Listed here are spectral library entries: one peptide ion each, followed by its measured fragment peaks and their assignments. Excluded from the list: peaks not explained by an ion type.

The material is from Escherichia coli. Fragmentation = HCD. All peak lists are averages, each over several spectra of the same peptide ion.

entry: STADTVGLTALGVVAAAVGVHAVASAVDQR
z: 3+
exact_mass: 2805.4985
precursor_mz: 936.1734
m/z, Rel. Int., Ion
201.12, 10, internal TV
217.08, 9, internal DT
242.11, 16, b3-H2O
303.18, 100, y2
375.15, 35, b4
458.19, 32, b5-H2O
476.20, 33, b5
557.26, 30, b6-H2O
575.27, 10, b6
614.28, 9, b7-H2O
675.35, 24, y6
727.36, 11, b8-H2O
746.38, 33, y7
810.94, 24, y17^2
845.45, 26, y8
888.99, 55, y19^2
916.49, 29, y9
945.53, 28, y20^2
981.05, 25, y21^2
1031.58, 41, y22^2
1053.55, 48, y10
1116.63, 68, y24^2
1152.61, 18, y11
1209.64, 91, y12
1308.70, 50, y13
1379.75, 47, y14
1450.77, 34, y15
1521.81, 45, y16
1620.88, 36, y17
1776.97, 20, y19
Estimated confidence: very high

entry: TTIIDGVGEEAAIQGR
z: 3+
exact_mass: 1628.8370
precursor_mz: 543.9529
m/z, Rel. Int., Ion
175.12, 41, y1
185.09, 14, b2-H2O
203.10, 10, b2
232.14, 15, y2
256.17, 61, internal AAI
288.19, 18, a3
298.18, 13, b3-H2O
313.19, 12, internal AIQ
360.19, 25, y3
384.22, 11, internal AAIQ
473.28, 32, y4
474.28, 17, y4 isotope
615.35, 100, y6
744.40, 20, y7
930.46, 15, y9
Estimated confidence: very high

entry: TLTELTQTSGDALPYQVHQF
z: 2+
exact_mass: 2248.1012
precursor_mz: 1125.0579
m/z, Rel. Int., Ion
187.14, 22, a2
213.09, 7, internal TE-H2O
215.14, 27, b2
231.10, 20, internal TE
237.13, 6, internal VH
266.12, 12, internal HQ
276.13, 5, y2-H2O
294.14, 8, y2
298.18, 14, b3-H2O
316.19, 10, b3
389.18, 16, internal PYQ
427.22, 32, b4-H2O
431.20, 47, y3
488.25, 10, internal PYQV
528.26, 6, internal YQVH
530.27, 9, y4
540.30, 13, b5-H2O
558.31, 10, b5
625.31, 21, internal PYQVH
641.35, 11, b6-H2O
658.33, 9, y5
753.37, 22, internal PYQVHQ
769.41, 6, b7-H2O
901.42, 8, y7-NH3
918.45, 100, y7
1031.53, 11, y8
1102.57, 9, y9
1274.61, 11, y11
1361.65, 17, y12
1462.69, 17, y13
1691.80, 13, y15
Estimated confidence: very high

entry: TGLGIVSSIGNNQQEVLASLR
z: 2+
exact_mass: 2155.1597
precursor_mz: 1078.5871
m/z, Rel. Int., Ion
175.12, 44, y1
228.13, 34, internal GLG
311.17, 24, b4-H2O
329.18, 51, b4
341.22, 27, internal GLGI
375.24, 33, y3
414.27, 51, a5
424.26, 21, b5-H2O
428.25, 19, y4-H2O
442.27, 33, b5
446.27, 48, y4
559.36, 42, y5
658.42, 18, y6
1271.65, 25, y11
1328.69, 100, y12
1441.79, 35, y13
1442.77, 31, y13 isotope
1528.80, 39, y14
1615.85, 76, y15
1714.92, 53, y16
Estimated confidence: very high